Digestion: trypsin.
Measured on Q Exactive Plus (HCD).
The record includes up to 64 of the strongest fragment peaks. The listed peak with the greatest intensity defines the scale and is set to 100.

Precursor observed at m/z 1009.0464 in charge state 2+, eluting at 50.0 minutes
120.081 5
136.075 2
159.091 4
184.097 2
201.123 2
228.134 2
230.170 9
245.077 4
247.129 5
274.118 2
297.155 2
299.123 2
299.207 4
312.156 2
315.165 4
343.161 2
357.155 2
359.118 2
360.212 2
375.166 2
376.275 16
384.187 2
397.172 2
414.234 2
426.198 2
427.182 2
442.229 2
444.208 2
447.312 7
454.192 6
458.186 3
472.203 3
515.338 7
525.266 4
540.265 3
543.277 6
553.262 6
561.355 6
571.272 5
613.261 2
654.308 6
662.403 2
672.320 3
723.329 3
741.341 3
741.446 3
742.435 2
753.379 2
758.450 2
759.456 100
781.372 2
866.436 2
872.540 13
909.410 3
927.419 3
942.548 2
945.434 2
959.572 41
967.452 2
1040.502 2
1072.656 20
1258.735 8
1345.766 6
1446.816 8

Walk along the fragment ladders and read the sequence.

The precursor's neutral mass is 2016.078 Da, given m/z 1009.0464 and charge 2+.

Take water plus a proton (19.018) as the start and read the y series from the C-terminus:
y1 376.275: +357.257 = K(+229.16)
y2 447.312: +71.037 = A
y3 561.355: +114.043 = N
y4 662.403: +101.048 = T
y5 759.456: +97.053 = P
y6 872.540: +113.084 = L/I
y7 959.572: +87.032 = S
y8 1072.656: +113.084 = L/I
y9 1258.735: +186.079 = W
y10 1345.766: +87.031 = S
y11 1446.816: +101.050 = T
From the last y ion to the intact peptide (MH+): 570.27 = an open gap

Start at 1.007 (a proton) and follow the b series from the N-terminus:
b2 245.077: +244.070 = possibly D + E, or M(+15.99) + P (order not shown)
b 472.203: +227.126 = possibly A + R, or L/I + N, or Q + V (order not shown)
b 571.272: +99.069 = V
b 672.320: +101.048 = T
b 945.434: +273.114 = possibly C(+57.02) + L/I, or S + W (order not shown)

Reading, N- to C-terminus: [244.070 Da][227.126 Da]VTSWLSLPTNAK(+229.16) (unresolved stretches are given as masses). L stands for leucine or isoleucine, which have the same mass.

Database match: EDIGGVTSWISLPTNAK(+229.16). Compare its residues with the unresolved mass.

ED accounts for the 244.070 gap (calc. 244.070).
IGG accounts for the 227.126 gap (calc. 227.127).
Total: 2016.073 Da calculated, 2016.078 Da from the precursor.

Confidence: 99%
Fragment matches: 159.091 -> W immonium; 201.123 -> int. VT; 228.134 -> int. IGG; 230.170 -> intact tag; 245.077 -> b2; 274.118 -> int. SW; 315.165 -> int. GGVT; 343.161 -> int. DIGG; 357.155 -> int. TSW-H2O; 375.166 -> int. TSW; 376.275 -> y1; 384.187 -> int. PTNA; 397.172 -> b4-H2O; 444.208 -> a5; 447.312 -> y2; 454.192 -> b5-H2O; 472.203 -> b5; 543.277 -> a6; 553.262 -> b6-H2O; 561.355 -> y3; 571.272 -> b6; 654.308 -> b7-H2O; 662.403 -> y4; 672.320 -> b7; 741.341 -> b8-H2O; 741.446 -> y5-H2O; 742.435 -> y5-NH3; 759.456 -> y5; 872.540 -> y6; 927.419 -> b9-H2O; 942.548 -> y7-NH3; 945.434 -> b9; 959.572 -> y7; 1040.502 -> b10-H2O; 1072.656 -> y8; 1258.735 -> y9; 1345.766 -> y10; 1446.816 -> y11